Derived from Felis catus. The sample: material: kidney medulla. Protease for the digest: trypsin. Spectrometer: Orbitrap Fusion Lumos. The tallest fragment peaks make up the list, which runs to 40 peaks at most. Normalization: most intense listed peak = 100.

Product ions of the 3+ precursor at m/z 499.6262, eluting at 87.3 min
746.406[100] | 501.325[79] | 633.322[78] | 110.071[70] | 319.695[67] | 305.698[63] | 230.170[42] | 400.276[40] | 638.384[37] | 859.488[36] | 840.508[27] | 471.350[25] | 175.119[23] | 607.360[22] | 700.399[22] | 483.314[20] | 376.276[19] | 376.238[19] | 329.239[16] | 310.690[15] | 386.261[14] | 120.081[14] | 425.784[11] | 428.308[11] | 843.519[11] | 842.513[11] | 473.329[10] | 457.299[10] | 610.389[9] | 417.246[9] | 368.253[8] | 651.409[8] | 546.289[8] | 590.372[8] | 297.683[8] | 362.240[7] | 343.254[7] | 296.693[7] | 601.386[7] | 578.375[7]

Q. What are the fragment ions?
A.
175.12 → y1 +R
417.25 → y3 +LE
546.29 → y4 +E
633.32 → y5 +S
746.41 → y6 +L
859.49 → y7 +L
329.24 → b1 +[+229.1629]-V
400.28 → b2 +A
501.33 → b3 +T
638.38 → b4 +H
319.70 → b4(2+)
376.24 → b5(2+) +L
483.31 → b3-18
310.69 → b4-18(2+)
473.33 → a3
610.39 → a4
110.07 → H immonium
230.17 → whole tag

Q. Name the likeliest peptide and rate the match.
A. [+229.1629]-VATHLLSELER
Assignment confidence: 0.99

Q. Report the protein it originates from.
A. Adhesion G protein-coupled receptor E5 (ADGRE1, A0ABI8AS67), residues 441 to 451.

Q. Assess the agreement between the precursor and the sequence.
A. The theoretical m/z is 499.6260, which gives an error of +0.4 ppm.

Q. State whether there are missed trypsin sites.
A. Zero missed sites.